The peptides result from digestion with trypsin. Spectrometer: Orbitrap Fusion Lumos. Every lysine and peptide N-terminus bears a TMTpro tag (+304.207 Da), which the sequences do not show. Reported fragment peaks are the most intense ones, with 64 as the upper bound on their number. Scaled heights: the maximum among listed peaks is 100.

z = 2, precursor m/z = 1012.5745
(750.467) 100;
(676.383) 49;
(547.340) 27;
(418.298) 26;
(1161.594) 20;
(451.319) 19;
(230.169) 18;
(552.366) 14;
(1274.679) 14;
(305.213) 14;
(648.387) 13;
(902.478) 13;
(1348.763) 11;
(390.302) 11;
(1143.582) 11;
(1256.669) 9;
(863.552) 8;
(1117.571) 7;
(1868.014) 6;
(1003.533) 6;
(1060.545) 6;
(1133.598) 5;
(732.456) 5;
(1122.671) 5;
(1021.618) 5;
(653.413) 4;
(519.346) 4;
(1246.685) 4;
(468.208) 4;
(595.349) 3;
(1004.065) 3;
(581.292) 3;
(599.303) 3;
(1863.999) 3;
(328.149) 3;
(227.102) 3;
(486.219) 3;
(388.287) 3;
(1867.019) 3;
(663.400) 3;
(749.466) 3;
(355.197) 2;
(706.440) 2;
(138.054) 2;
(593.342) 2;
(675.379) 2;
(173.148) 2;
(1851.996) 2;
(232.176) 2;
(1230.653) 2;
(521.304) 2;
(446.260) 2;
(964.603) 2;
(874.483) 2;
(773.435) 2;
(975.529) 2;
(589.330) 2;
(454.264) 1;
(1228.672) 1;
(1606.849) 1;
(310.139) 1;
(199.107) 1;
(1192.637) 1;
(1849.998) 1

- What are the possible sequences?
  LEEPETGTIPTTK
ID confidence: confident, 99%

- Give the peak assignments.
  199.107 is internal PT; 227.102 is internal EP; 305.213 is intact tag; 310.139 is internal PET-H2O; 328.149 is internal PET; 390.302 is a1; 418.298 is b1; 451.319 is y1; 486.219 is internal PETGT; 519.346 is a2; 547.340 is b2; 552.366 is y2; 599.303 is internal PETGTI; 648.387 is a3; 653.413 is y3; 676.383 is b3; 732.456 is y4-H2O; 750.467 is y4; 773.435 is b4; 863.552 is y5; 874.483 is a5; 902.478 is b5; 964.603 is y6; 975.529 is a6; 1003.533 is b6; 1004.065 is prec-NH3^2+; 1021.618 is y7; 1060.545 is b7; 1122.671 is y8; 1133.598 is a8; 1143.582 is b8-H2O; 1161.594 is b8; 1246.685 is a9; 1256.669 is b9-H2O; 1274.679 is b9; 1348.763 is y10; 1606.849 is y12

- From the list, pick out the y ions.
  y1, y2, y3, y4, y5, y6, y7, y8, y10 and y12.

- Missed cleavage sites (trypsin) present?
  Zero missed sites.

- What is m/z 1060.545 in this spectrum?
  The m/z 1060.545 peak is b7, meaning the first 7 residues (LEEPETG), charge 1+.